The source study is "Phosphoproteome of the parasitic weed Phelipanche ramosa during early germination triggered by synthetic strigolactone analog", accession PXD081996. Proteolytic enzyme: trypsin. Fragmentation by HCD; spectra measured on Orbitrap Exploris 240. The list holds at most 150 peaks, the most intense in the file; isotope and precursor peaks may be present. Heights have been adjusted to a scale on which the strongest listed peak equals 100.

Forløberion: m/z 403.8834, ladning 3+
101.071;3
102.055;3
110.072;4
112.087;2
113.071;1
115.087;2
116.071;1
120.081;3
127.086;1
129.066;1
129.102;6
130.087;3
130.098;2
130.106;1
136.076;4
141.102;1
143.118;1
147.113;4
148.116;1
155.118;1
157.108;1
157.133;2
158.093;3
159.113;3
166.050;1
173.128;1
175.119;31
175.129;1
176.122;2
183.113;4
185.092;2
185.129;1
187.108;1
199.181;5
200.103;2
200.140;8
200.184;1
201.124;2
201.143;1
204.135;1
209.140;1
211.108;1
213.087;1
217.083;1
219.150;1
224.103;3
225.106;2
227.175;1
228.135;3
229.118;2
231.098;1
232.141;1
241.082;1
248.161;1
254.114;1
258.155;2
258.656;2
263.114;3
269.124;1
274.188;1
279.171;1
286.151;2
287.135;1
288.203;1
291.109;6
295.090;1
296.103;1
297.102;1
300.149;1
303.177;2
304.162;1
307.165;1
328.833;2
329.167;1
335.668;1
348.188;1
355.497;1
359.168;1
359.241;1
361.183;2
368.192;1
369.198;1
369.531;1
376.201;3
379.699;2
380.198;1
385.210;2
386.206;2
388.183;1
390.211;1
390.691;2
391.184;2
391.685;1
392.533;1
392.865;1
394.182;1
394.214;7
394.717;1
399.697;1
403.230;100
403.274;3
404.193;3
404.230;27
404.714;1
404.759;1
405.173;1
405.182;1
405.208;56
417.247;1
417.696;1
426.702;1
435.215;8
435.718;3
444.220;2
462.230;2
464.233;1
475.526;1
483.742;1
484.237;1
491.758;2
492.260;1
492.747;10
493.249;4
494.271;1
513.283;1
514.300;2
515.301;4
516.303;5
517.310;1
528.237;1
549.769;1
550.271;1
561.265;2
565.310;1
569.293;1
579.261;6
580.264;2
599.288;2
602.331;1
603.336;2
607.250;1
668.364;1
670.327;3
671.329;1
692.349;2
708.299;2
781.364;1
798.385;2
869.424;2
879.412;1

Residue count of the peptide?
The peptide has 12 residues.

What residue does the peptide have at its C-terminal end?
That is lysine (K).

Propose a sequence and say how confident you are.
1. NLIAQAHNGSGK (prob. 99%)

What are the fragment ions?
101.071 (immonium Q), 110.072 (immonium H), 129.102 (y1-H2O), 130.087 (y1-NH3), 130.106 (y1-H2O 13C), 147.113 (y1), 148.116 (y1 13C), 187.108 (y2-NH3), 200.140 (a2), 201.143 (a2 13C), 204.135 (y2), 211.108 (b2-NH3), 228.135 (b2), 300.149 (y6 2+), 335.668 (y7 2+), 348.188 (y4), 390.691 (y8-H2O 2+), 391.184 (y8-NH3 2+), 391.685 (y8-NH3 2+ 13C), 399.697 (y8 2+), 426.702 (y9-NH3 2+), 435.215 (y9 2+), 435.718 (y9 2+ 13C), 444.220 (y5-H2O), 462.230 (y5), 491.758 (y10 2+), 492.260 (y10 2+ 13C), 599.288 (y6), 670.327 (y7), 671.329 (y7 13C), 781.364 (y8-NH3), 798.385 (y8), 869.424 (y9)